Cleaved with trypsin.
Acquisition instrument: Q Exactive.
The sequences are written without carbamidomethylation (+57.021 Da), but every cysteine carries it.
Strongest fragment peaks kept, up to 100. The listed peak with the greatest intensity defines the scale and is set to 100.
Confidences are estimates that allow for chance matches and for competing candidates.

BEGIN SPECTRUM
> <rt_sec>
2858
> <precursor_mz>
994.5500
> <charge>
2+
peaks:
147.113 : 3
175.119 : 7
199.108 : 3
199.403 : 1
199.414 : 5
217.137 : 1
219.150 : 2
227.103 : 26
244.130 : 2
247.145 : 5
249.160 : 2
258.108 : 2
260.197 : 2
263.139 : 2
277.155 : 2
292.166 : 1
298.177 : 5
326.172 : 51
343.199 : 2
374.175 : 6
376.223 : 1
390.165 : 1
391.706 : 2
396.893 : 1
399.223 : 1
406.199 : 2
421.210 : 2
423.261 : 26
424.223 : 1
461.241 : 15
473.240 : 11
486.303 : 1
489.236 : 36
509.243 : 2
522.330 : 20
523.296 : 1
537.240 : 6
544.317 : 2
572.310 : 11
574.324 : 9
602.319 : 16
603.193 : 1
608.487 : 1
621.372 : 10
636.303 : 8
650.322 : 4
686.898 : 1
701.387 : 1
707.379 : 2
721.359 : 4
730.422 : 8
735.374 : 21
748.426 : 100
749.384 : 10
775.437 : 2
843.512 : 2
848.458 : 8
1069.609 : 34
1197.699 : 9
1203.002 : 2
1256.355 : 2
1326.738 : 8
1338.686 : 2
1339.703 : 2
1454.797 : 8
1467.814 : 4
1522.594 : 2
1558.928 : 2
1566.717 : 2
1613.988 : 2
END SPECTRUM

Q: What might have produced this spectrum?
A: YKEIQEKPEIPFPLTR
Confidence in the match: confident, 99%
Runners-up: none

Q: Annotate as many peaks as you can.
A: y1 (175.119), y4 (486.303), y6 (730.422), y7 (843.512), y9 (1069.609), y10 (1197.699), y11 (1326.738), y12 (1454.797), b2 (292.166), b3 (421.210), y13-H2O++ (775.437), b11-NH3 (1338.686), b14-NH3++ (848.458)

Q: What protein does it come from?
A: Uncharacterized protein (FUT82_06750, A0A0B7GW28, Treponema phagedenis), residues 96 to 111.